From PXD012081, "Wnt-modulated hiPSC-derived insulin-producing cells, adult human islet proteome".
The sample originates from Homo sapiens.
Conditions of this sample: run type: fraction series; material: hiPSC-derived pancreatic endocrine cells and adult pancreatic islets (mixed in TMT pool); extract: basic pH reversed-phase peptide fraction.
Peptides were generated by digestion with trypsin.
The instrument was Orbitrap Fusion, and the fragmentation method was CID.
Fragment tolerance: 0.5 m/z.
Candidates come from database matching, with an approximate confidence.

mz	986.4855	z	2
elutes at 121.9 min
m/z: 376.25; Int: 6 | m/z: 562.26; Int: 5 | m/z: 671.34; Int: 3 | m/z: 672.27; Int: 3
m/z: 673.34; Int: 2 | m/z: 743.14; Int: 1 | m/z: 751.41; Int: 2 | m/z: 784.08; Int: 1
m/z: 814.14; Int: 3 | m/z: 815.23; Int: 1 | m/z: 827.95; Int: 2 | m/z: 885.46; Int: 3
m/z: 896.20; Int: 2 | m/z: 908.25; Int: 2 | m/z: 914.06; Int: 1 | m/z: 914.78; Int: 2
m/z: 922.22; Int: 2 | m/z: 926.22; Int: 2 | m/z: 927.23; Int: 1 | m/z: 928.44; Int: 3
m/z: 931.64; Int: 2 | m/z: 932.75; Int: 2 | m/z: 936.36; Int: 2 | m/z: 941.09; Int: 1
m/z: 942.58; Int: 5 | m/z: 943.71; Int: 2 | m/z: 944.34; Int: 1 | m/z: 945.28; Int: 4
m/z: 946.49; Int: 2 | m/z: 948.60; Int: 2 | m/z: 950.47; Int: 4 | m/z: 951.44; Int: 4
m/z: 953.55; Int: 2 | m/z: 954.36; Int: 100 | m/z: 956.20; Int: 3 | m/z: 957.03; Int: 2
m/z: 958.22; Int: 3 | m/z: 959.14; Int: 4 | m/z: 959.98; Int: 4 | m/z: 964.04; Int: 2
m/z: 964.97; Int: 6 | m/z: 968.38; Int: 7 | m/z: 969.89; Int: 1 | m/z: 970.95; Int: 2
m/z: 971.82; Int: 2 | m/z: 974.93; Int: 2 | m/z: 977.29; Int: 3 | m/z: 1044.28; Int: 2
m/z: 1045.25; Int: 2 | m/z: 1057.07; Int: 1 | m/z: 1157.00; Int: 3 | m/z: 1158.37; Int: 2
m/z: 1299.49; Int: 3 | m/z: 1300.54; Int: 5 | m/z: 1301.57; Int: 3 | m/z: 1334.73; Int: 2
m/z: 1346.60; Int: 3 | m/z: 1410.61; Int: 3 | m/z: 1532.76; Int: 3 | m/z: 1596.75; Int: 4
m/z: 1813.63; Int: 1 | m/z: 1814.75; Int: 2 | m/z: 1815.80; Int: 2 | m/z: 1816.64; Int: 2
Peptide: [+229.1629]-GC[+57.0215]DSYM[+15.9949]VYLFDK[+229.1629], probability 90%
Molecular formula: C83[13C]8H136N16[15N]2O26S2 | Mass error: +2.1 ppm | Bonds covered: 3 of 11 | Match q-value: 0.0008 | Measured neutral mass: 1970.956 Da
Marked peaks:
m/z: 376.25; Int: 6 = y1 | m/z: 562.26; Int: 5 = b3 | m/z: 671.34; Int: 3 = ? | m/z: 672.27; Int: 3 = ?
m/z: 673.34; Int: 2 = ? | m/z: 743.14; Int: 1 = ? | m/z: 751.41; Int: 2 = y4 | m/z: 784.08; Int: 1 = ?
m/z: 814.14; Int: 3 = ? | m/z: 815.23; Int: 1 = ? | m/z: 827.95; Int: 2 = ? | m/z: 885.46; Int: 3 = ?
m/z: 896.20; Int: 2 = ? | m/z: 908.25; Int: 2 = ? | m/z: 914.06; Int: 1 = ? | m/z: 914.78; Int: 2 = ?
m/z: 922.22; Int: 2 = ? | m/z: 926.22; Int: 2 = ? | m/z: 927.23; Int: 1 = ? | m/z: 928.44; Int: 3 = ?
m/z: 931.64; Int: 2 = ? | m/z: 932.75; Int: 2 = ? | m/z: 936.36; Int: 2 = ? | m/z: 941.09; Int: 1 = ?
m/z: 942.58; Int: 5 = ? | m/z: 943.71; Int: 2 = ? | m/z: 944.34; Int: 1 = ? | m/z: 945.28; Int: 4 = ?
m/z: 946.49; Int: 2 = ? | m/z: 948.60; Int: 2 = ? | m/z: 950.47; Int: 4 = ? | m/z: 951.44; Int: 4 = ?
m/z: 953.55; Int: 2 = ? | m/z: 954.36; Int: 100 = ? | m/z: 956.20; Int: 3 = ? | m/z: 957.03; Int: 2 = ?
m/z: 958.22; Int: 3 = ? | m/z: 959.14; Int: 4 = ? | m/z: 959.98; Int: 4 = ? | m/z: 964.04; Int: 2 = ?
m/z: 964.97; Int: 6 = ? | m/z: 968.38; Int: 7 = ? | m/z: 969.89; Int: 1 = ? | m/z: 970.95; Int: 2 = ?
m/z: 971.82; Int: 2 = ? | m/z: 974.93; Int: 2 = ? | m/z: 977.29; Int: 3 = ? | m/z: 1044.28; Int: 2 = ?
m/z: 1045.25; Int: 2 = ? | m/z: 1057.07; Int: 1 = ? | m/z: 1157.00; Int: 3 = ? | m/z: 1158.37; Int: 2 = ?
m/z: 1299.49; Int: 3 = ? | m/z: 1300.54; Int: 5 = ? | m/z: 1301.57; Int: 3 = ? | m/z: 1334.73; Int: 2 = ?
m/z: 1346.60; Int: 3 = ? | m/z: 1410.61; Int: 3 = y9 | m/z: 1532.76; Int: 3 = ? | m/z: 1596.75; Int: 4 = b11
m/z: 1813.63; Int: 1 = ? | m/z: 1814.75; Int: 2 = ? | m/z: 1815.80; Int: 2 = ? | m/z: 1816.64; Int: 2 = ?